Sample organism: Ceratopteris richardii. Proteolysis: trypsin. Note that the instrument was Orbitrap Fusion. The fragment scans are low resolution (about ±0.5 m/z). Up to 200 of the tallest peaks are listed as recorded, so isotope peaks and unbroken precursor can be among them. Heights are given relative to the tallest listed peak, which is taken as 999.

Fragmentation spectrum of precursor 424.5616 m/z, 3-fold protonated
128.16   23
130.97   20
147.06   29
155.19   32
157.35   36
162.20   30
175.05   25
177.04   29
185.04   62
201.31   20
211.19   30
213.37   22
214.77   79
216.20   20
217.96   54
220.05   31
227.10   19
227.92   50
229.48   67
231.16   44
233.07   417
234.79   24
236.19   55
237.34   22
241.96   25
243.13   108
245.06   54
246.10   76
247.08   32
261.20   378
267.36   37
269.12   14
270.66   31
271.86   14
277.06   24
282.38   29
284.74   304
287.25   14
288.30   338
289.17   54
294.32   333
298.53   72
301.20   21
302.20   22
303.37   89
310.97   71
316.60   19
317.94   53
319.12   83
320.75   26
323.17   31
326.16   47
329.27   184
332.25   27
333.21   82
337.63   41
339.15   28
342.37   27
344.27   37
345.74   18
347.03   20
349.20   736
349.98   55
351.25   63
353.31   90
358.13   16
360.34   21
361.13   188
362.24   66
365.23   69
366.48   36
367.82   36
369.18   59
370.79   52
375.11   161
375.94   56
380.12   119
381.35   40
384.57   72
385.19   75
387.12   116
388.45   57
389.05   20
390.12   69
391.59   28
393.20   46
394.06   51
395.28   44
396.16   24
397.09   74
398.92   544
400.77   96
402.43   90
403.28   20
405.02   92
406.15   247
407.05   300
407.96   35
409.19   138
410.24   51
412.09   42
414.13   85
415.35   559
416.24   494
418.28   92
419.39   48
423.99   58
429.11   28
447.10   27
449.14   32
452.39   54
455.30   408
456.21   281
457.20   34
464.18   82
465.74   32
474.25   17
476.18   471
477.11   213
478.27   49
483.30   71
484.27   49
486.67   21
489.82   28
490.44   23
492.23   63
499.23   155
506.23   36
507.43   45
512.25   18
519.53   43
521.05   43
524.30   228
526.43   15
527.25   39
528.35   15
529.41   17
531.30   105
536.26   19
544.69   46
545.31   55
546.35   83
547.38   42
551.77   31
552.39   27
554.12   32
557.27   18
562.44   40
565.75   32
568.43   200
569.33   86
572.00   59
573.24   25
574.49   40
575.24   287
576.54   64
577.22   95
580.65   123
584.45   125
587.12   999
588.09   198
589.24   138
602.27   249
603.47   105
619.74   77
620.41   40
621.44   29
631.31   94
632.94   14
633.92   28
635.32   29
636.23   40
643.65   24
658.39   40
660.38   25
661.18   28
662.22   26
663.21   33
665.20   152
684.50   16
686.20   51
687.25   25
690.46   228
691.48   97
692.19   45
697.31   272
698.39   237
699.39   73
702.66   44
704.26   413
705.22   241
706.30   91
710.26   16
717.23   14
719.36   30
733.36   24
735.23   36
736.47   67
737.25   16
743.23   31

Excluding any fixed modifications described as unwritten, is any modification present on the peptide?
None.

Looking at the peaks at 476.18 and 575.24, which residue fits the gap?
For a gap of 99.06, the match is valine (V), with residue mass 99.07.

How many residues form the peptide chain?
11 residues.

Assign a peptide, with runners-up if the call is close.
RGQILEVDGER (almost certain, 99%)

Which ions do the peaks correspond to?
ion	m/z
b6^2+	349.20
b7^2+	398.92
y4	476.18
y6	704.26
b4	455.30
y5^2+	288.30
b5^2+	284.74
y5	575.24
b6	697.31
y6 isotope	705.22
b5	568.43
y3	361.13
y7^2+	409.19
b5 isotope	569.33
y3 isotope	362.24
y1	175.05

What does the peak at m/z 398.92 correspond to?
The ion b7^2+ gives the peak at m/z 398.92; it corresponds to the first 7 residues (RGQILEV), charge 2+.

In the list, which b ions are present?
b4, b5, b6 and b7.